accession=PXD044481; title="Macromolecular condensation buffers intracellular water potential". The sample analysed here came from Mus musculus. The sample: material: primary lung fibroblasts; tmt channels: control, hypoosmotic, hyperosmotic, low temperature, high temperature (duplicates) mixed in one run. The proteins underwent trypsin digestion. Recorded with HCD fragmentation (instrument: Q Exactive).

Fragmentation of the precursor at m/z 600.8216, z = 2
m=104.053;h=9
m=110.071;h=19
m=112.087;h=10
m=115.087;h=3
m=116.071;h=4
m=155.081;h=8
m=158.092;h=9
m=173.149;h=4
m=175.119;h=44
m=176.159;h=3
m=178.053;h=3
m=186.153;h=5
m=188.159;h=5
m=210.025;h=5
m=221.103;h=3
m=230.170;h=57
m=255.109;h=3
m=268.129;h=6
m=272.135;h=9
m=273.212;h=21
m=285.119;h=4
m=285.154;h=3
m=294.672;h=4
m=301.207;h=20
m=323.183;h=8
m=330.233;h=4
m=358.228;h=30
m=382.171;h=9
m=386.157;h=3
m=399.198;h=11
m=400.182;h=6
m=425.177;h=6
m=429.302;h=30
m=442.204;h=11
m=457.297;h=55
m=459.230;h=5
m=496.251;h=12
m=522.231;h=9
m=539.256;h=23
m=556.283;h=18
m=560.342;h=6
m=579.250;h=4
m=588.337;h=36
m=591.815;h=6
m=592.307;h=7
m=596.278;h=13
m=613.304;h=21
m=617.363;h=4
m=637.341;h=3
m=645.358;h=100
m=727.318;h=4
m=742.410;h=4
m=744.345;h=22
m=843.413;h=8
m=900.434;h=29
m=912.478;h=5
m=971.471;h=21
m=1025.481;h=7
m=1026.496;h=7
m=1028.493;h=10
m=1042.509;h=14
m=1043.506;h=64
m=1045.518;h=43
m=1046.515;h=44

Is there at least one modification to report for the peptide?
Yes, as follows: a TMT 6/10/11-plex tag on the N-terminus and oxidation on P7.

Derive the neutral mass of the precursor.
1199.629 Da, which is the difference m/z − 1.00728 multiplied by 2.

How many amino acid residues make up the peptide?
Its length is 10 residues.

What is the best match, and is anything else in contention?
1. [TMT6plex]-AGVMGPP[Oxidation]GNR - near certain, 99%

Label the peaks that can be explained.
104.053: imm. M
112.087: imm. R-NH3
155.081: int(GP)
158.092: y1-NH3
175.119: y1
230.170: intact tag
268.129: int(GPP[Oxidation])
272.135: y2-NH3
273.212: a1
285.119: int(P[Oxidation]GN)
301.207: b1
330.233: a2
358.228: b2
382.171: int(PP[Oxidation]GN)
429.302: a3
442.204: y4-NH3
457.297: b3
459.230: y4
539.256: y5-NH3
556.283: y5
560.342: a4
588.337: b4
591.815: precursor-H2O 2+
592.307: precursor-NH3 2+
596.278: y6-NH3
613.304: y6
617.363: a5
645.358: b5
727.318: y7-NH3
742.410: b6
744.345: y7
843.413: y8
900.434: y9
912.478: b8